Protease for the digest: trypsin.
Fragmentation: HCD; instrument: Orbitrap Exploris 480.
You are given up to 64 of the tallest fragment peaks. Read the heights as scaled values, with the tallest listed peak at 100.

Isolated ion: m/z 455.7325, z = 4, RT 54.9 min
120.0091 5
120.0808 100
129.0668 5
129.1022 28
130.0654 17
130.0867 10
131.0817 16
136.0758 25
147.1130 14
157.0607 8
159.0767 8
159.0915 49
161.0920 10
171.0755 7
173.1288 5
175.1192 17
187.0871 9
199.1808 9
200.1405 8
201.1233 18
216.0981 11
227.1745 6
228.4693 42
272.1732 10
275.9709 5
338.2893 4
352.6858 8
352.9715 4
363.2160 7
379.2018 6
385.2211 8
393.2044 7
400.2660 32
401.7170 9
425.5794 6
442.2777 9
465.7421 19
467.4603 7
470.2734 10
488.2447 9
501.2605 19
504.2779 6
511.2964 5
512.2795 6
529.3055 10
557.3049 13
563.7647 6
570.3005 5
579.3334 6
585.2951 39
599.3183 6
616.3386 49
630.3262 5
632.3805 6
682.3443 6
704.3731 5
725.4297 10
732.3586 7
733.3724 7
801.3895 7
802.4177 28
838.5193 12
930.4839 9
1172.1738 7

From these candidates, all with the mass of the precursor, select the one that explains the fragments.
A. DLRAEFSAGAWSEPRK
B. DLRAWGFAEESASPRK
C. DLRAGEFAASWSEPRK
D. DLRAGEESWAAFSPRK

Answer: A (DLRAEFSAGAWSEPRK). Matched ions (b and y): 12 for A, 3 for B, 7 for C and 3 for D.

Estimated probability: 99%
Matched peaks:
imm. F	120.0808
int(AG)	129.0668
y1-H2O	129.1022
y1-NH3	130.0867
int(SA-CO)	131.0817
y1	147.1130
int(SA)	159.0767
imm. W	159.0915
a2	201.1233
int(SAG)	216.0981
b3	385.2211
y6-NH3(2+)	393.2044
y3	400.2660
y6(2+)	401.7170
y8(2+)	465.7421
int(LRAE)	470.2734
y9(2+)	501.2605
y4-H2O	511.2964
y4-NH3	512.2795
y4	529.3055
a5	557.3049
b5	585.2951
y5-NH3	599.3183
y5	616.3386
a6	704.3731
b6	732.3586
b7-H2O	801.3895
y6	802.4177
y8	930.4839